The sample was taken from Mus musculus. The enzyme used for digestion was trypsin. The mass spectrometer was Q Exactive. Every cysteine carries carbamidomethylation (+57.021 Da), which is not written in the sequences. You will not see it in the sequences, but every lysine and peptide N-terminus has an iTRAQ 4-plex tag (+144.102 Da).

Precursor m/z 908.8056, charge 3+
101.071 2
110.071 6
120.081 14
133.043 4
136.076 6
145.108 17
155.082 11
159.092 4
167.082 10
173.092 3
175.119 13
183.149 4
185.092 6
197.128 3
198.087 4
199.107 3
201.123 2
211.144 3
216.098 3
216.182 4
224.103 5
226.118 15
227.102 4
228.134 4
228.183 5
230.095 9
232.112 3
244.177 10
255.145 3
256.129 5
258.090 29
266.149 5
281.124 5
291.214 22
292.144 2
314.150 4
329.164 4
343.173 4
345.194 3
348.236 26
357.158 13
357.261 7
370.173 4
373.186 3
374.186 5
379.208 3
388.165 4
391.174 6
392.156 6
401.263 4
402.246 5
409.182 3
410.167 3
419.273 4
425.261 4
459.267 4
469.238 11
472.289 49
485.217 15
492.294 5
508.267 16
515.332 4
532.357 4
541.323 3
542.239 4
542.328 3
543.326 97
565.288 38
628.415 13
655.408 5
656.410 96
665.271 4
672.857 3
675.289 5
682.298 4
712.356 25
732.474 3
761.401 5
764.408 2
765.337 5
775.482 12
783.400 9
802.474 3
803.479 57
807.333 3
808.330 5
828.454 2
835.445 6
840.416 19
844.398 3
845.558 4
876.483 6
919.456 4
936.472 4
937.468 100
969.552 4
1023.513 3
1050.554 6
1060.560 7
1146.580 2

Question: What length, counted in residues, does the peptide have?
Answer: 24 residues.

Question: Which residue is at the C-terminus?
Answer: Lysine, K.

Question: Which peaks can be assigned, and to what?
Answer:
291.214	y1+
348.236	y2+
508.267	y3+
565.288	y4+
712.356	y5+
783.400	y6+
840.416	y7+
937.468	y8+
469.238	y8++
1050.554	y9+
244.177	b1+
357.261	b2+
472.289	b3+
543.326	b4+
656.410	b5+
803.479	b6+
1060.560	b8+
216.182	a1+
515.332	a4+
628.415	a5+
775.482	a6+
155.082	internal-PG
173.092	internal-TA
183.149	internal-IP-CO
198.087	internal-GGT-H2O
211.144	internal-IP
216.098	internal-GGT
226.118	internal-PGA
228.134	internal-VQ
230.095	internal-PC-CO
258.090	internal-PC
357.158	internal-PCV
373.186	internal-PGAF
388.165	internal-CVQ
485.217	internal-PCVQ
542.239	internal-PCVQG
101.071	immonium Q
120.081	immonium F
133.043	immonium C(cam)
145.108	cleaved tag

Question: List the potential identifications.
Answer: VLDALFPCVQGGTTAIPGAFGCGK
Confidence in the match: 0.99
Alternative assignments: nothing close

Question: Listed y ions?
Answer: y1, y2, y3, y4, y5, y6, y7, y8 and y9.